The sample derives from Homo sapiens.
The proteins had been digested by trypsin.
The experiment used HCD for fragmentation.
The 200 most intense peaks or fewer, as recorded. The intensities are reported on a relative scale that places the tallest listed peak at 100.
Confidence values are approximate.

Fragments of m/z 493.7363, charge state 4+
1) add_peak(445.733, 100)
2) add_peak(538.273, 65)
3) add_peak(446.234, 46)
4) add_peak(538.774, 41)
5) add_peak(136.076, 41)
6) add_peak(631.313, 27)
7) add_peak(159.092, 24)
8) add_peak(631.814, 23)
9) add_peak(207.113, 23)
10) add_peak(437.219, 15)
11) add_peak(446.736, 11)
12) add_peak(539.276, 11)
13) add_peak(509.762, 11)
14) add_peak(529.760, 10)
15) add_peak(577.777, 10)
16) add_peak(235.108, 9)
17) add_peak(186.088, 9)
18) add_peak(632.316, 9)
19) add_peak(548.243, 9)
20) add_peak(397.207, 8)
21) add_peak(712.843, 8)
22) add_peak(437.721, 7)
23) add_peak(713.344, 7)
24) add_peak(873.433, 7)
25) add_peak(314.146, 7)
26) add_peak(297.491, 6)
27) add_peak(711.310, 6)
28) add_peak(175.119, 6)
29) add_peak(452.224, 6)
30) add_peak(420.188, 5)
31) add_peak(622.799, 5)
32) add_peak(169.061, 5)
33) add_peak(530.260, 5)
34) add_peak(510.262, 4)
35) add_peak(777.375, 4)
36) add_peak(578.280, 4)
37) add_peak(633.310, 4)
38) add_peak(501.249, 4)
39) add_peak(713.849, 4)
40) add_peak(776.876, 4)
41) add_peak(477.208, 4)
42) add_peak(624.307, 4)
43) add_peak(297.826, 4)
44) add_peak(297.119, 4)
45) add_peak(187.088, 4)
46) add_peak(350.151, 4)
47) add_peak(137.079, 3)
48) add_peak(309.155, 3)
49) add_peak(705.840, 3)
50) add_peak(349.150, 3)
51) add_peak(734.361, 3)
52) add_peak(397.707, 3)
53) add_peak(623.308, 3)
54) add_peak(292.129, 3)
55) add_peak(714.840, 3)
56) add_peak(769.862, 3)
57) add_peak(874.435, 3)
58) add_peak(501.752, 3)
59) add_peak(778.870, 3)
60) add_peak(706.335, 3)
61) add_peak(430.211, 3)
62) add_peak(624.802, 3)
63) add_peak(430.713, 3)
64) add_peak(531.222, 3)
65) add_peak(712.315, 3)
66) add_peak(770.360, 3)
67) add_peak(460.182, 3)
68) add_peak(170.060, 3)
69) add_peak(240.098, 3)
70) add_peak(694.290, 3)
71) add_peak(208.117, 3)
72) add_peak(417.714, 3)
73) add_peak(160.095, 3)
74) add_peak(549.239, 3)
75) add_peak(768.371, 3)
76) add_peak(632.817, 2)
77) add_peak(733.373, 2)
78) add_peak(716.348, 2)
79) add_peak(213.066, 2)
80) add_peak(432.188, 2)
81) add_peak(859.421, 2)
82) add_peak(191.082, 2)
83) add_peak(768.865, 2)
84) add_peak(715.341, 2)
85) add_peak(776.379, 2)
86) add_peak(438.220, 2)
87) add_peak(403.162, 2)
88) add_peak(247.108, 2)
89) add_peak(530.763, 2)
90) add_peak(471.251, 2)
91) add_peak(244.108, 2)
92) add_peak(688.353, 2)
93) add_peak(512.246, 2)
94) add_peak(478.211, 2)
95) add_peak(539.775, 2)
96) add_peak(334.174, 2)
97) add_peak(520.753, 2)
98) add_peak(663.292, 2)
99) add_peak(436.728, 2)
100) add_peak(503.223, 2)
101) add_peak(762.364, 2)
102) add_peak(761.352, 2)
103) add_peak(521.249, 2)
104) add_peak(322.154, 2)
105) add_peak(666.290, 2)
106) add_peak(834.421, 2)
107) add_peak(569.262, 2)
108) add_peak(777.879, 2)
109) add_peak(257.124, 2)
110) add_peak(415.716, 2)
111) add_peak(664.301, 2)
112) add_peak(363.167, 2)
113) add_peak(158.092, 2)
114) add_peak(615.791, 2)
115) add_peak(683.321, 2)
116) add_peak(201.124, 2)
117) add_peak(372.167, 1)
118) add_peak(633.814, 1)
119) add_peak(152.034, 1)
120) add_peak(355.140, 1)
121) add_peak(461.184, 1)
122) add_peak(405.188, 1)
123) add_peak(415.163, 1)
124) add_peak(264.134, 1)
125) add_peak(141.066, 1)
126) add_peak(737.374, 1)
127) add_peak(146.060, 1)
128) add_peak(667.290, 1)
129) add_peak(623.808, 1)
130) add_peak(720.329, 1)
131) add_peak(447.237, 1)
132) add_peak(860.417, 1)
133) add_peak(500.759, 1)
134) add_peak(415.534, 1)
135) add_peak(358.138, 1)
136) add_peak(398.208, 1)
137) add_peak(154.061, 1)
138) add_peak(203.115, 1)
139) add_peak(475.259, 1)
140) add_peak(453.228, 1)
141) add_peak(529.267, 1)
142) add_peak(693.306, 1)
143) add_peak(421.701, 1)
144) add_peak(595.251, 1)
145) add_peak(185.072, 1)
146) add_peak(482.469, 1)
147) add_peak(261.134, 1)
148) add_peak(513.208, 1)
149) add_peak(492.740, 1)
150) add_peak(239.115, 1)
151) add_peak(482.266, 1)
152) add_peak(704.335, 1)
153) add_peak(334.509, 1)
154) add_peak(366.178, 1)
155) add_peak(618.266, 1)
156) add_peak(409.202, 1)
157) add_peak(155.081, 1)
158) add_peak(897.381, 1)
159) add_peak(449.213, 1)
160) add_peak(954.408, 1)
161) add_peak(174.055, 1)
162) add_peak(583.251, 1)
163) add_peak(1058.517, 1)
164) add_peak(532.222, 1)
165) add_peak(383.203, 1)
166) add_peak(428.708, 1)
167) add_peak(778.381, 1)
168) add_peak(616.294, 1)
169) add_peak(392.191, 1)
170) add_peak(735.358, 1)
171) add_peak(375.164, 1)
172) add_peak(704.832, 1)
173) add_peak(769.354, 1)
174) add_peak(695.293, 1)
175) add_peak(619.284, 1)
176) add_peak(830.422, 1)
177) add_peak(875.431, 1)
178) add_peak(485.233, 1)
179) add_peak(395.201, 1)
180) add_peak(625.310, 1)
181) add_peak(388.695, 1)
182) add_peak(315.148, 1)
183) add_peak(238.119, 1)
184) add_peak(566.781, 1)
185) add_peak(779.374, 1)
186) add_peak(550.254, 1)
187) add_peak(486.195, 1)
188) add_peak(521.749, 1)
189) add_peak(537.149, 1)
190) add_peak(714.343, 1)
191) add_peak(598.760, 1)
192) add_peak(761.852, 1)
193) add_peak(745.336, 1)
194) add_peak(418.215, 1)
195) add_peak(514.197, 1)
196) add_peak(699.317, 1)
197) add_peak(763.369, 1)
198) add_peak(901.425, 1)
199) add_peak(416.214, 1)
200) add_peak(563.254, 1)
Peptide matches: {"AYGQQYWGQPGNR[Methyl]GGYR": "99%"}
Chemical formula: C88H122N28O25 | Theoretical neutral mass: 1970.9136 Da | Error: +1.3 ppm | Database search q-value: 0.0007 | Protein match: Heterogeneous nuclear ribonucleoprotein U-like protein 2 (HNRNPUL2, Q1KMD3) | Residues: 672-688 | Taxon: Homo sapiens | Measured neutral mass: 1970.916 Da | Residues whose order the peaks leave open: A1-Y2, G11-R13, G15-Y16
Peak labels: [(175.119, "y1"), (395.201, "y3"), (452.224, "y4"), (397.207, "y7(2+)"), (445.733, "y8(2+)"), (297.491, "y8(3+)"), (509.762, "y9(2+)"), (538.273, "y10(2+)"), (631.313, "y11(2+)"), (712.843, "y12(2+)"), (776.876, "y13(2+)"), (235.108, "b2"), (292.129, "b3"), (420.188, "b4"), (548.243, "b5"), (711.310, "b6"), (897.381, "b7"), (954.408, "b8"), (158.092, "y1-17"), (776.379, "y7-17"), (388.695, "y7-17(2+)"), (873.433, "y8-17"), (437.219, "y8-17(2+)"), (501.249, "y9-17(2+)"), (1058.517, "y10-17"), (529.760, "y10-17(2+)"), (622.799, "y11-17(2+)"), (704.335, "y12-17(2+)"), (403.162, "b4-17"), (531.222, "b5-17"), (207.113, "a2"), (264.134, "a3"), (392.191, "a4"), (155.081, "internal-PG"), (186.088, "internal-GQ"), (244.108, "internal-WG"), (257.124, "internal-QQ"), (314.146, "internal-GQQ"), (322.154, "internal-YW-28"), (349.150, "internal-YGQ"), (350.151, "internal-YW"), (372.167, "internal-WGQ"), (477.208, "internal-YGQQ"), (478.211, "internal-QYW"), (136.076, "imm Y"), (159.092, "imm W"), (137.079, "imm Y 13C"), (160.095, "imm W 13C"), (208.117, "a2 13C"), (297.826, "y8(3+) 13C"), (315.148, "internal-GQQ 13C"), (397.707, "y7(2+) 13C"), (398.208, "y7(2+) 13C2"), (437.721, "y8-17(2+) 13C"), (438.220, "y8-17(2+) 13C2"), (446.234, "y8(2+) 13C"), (446.736, "y8(2+) 13C2"), (447.237, "y8(2+) 13C3"), (453.228, "y4 13C"), (501.752, "y9-17(2+) 13C"), (510.262, "y9(2+) 13C"), (530.260, "y10-17(2+) 13C"), (530.763, "y10-17(2+) 13C2"), (532.222, "b5-17 13C"), (538.774, "y10(2+) 13C"), (539.276, "y10(2+) 13C2"), (539.775, "y10(2+) 13C3"), (631.814, "y11(2+) 13C"), (632.316, "y11(2+) 13C2"), (632.817, "y11(2+) 13C3"), (704.832, "y12-17(2+) 13C"), (712.315, "b6 13C"), (713.344, "y12(2+) 13C"), (713.849, "y12(2+) 13C2"), (777.375, "y13(2+) 13C"), (777.879, "y13(2+) 13C2"), (778.381, "y13(2+) 13C3"), (874.435, "y8-17 13C"), (875.431, "y8-17 13C2")]